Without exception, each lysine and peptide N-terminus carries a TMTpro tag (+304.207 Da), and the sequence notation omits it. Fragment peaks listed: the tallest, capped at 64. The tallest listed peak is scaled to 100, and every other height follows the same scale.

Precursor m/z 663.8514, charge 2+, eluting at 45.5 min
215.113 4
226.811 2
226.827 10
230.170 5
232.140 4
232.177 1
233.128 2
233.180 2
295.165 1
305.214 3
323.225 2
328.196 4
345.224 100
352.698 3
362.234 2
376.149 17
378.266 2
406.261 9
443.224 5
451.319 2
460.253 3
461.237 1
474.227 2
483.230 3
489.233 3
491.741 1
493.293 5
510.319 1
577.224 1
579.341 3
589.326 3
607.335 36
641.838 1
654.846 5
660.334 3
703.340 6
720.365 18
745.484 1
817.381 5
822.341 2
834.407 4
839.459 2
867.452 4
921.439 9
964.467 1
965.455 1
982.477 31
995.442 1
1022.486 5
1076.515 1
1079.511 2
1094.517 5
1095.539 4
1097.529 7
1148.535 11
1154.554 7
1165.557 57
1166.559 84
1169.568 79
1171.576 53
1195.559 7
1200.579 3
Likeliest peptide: TSNPYDLGR - 99%
Chemical formula: C51[13C]7H92N14[15N]2O19
Precursor error: -1.3 ppm
Explained intensity: 44%
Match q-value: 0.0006
Protein's organism: Bdellovibrio bacteriovorus
Observed mass: 1325.688 Da
Peak identities: {"y2+": 232.140, "y3+": 345.224, "y4+": 460.253, "y6+": 720.365, "y7+": 834.407, "y8+": 921.439, "b1+": 406.261, "b2+": 493.293, "b3+": 607.335, "b5+": 867.452, "b6+": 982.477, "y2-NH3+": 215.113, "y3-NH3+": 328.196, "y4-NH3+": 443.224, "y6-NH3+": 703.340, "y7-NH3+": 817.381, "b3-H2O+": 589.326, "b6-H2O+": 964.467, "b6-NH3+": 965.455, "a1+": 378.266, "a3+": 579.341, "a5+": 839.459, "prec-H2O++": 654.846, "int. PYD": 376.149, "int. PYDL": 489.233, "cleaved tag": 305.214}

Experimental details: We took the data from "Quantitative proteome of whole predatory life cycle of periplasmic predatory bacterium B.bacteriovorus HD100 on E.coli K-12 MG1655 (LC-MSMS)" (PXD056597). The sample was prepared from Bdellovibrio bacteriovorus HD100. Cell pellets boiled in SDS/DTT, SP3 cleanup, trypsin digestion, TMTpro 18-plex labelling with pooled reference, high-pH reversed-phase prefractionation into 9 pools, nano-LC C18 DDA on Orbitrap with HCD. Conditions of this sample: strain: HD100 and K-12 MG1655; material: cell pellet; genotype: wild type; medium: Ca/HEPES buffer. Digest: trypsin. The mass spectrometer used for acquisition was Orbitrap Fusion Lumos.